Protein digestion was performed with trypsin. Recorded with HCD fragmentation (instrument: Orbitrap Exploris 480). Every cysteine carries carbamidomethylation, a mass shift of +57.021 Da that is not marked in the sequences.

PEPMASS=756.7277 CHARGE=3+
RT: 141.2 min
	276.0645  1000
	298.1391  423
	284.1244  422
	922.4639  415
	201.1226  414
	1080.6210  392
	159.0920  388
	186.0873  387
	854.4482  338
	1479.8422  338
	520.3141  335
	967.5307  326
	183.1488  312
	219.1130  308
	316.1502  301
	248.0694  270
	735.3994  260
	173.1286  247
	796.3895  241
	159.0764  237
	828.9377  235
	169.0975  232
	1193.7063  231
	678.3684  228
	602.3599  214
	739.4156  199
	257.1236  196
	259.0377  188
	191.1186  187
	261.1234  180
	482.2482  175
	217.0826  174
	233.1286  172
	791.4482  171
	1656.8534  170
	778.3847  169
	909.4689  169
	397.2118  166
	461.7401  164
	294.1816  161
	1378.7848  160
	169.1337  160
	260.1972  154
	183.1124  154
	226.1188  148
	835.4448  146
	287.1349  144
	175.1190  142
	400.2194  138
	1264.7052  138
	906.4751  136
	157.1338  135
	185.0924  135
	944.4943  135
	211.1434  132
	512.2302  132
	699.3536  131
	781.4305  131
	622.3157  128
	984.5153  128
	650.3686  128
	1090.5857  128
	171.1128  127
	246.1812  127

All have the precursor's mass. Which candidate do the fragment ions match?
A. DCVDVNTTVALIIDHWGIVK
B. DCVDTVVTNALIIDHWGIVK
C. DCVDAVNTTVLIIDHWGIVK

B

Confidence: 0.99
What each peak is: 159.09 [imm. W]; 246.18 [y2]; 248.07 [a2]; 276.06 [b2]; 287.13 [int. TNA]; 298.14 [int. VDT-18]; 316.15 [int. VDT]; 400.22 [int. TNAL]; 602.36 [y5]; 739.42 [y6]; 781.43 [y14-17^2]; 854.45 [y7]; 967.53 [y8]; 1080.62 [y9]; 1193.71 [y10]; 1378.78 [y12]; 1479.84 [y13]